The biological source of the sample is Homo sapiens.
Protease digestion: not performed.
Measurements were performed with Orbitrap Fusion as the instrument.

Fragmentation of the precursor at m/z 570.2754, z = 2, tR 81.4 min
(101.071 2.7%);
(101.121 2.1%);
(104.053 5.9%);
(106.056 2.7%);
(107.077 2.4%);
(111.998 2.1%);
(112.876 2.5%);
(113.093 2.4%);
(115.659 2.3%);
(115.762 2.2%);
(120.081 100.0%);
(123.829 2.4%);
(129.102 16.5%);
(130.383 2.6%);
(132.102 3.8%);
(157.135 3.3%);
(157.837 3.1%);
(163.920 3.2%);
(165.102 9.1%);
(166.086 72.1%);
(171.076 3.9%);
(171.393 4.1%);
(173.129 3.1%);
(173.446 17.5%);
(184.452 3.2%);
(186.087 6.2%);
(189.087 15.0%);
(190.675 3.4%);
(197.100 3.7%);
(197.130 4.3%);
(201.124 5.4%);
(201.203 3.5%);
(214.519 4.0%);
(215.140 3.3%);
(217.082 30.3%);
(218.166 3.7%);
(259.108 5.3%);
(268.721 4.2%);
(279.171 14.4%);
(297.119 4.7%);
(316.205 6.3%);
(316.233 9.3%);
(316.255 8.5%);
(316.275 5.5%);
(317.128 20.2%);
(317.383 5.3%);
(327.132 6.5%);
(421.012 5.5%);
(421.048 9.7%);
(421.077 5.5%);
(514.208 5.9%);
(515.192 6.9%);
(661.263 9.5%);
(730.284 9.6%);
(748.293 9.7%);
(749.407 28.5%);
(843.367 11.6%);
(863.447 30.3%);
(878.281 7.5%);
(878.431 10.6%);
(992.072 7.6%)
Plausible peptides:
1) SEMGQQSLLF (confidence 99%)
Precursor mass error: +3.0 ppm
Bond coverage: 5 of 9
Protein match: Splicing factor 3A subunit 2 (SF3A2, Q15428)
Protein positions: 125-134
Species: Homo sapiens
Observed mass: 1138.536 Da
Residues the ladder does not order: S1-E2, M3-Q6
Ions assigned: y1 at 166.086, y2 at 279.171, b2 at 217.082, b6 at 661.263, b7 at 748.293, b5-18 at 515.192, b7-18 at 730.284, b8-18 at 843.367, a2 at 189.087, int. SL-28 at 173.129, int. GQ at 186.087, int. SL at 201.124, int. MGQ at 317.128, Imm-Q at 101.071, Imm-M at 104.053, Imm-F at 120.081